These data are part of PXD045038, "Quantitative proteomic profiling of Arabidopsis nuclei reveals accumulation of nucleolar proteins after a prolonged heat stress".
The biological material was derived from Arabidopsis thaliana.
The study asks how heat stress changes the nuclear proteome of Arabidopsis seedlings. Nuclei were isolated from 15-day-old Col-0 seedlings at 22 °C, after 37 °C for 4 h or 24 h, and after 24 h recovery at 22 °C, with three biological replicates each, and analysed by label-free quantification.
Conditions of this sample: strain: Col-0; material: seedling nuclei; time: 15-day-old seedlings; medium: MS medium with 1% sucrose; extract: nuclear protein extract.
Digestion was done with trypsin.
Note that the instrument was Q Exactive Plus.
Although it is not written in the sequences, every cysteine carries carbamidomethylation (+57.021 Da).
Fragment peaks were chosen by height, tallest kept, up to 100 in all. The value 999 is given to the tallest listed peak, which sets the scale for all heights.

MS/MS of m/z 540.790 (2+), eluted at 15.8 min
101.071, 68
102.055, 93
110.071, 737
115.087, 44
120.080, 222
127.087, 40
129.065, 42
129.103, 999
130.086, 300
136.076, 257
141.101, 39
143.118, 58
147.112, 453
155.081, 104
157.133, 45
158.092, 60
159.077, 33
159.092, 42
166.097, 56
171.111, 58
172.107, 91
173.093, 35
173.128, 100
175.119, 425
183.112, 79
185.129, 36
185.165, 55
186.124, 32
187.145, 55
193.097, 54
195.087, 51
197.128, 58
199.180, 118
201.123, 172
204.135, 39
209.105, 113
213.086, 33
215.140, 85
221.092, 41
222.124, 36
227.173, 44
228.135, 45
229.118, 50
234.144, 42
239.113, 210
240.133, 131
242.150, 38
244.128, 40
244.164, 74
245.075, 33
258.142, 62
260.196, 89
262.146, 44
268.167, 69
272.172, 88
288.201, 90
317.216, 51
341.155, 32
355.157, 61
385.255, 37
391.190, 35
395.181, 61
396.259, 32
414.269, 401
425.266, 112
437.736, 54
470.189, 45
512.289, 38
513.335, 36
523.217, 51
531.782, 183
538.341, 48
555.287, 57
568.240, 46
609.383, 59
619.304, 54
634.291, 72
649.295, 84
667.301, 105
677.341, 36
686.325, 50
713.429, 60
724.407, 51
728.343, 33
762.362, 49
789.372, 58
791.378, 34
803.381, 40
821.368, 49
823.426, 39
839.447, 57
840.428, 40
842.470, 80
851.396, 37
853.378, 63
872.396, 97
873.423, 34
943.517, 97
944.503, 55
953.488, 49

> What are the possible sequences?
HTEAEVPGLK, 0.99

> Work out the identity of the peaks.
  129.103 y1-H2O+
  110.071 imm. H
  147.112 y1+
  414.269 y4+
  130.086 y1-NH3+
  239.113 b2+
  531.782 parent-H2O++
  667.301 b6+
  943.517 y9+
  102.055 imm. E
  260.196 y2+
  649.295 b6-H2O+
  842.470 y8+
  268.167 int PGL
  713.429 y7+
  317.216 y3+
  821.368 b8+
  568.240 b5+
  803.381 b8-H2O+
  513.335 y5+
  396.259 y4-H2O+

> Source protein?
Amine oxidase [copper-containing] alpha 2, peroxisomal (CuAOalpha2, F4IAX0), residues 380 to 389 (other genes whose proteins hold it: 4).

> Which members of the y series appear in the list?
y1, y2, y3, y4, y5, y7, y8 and y9.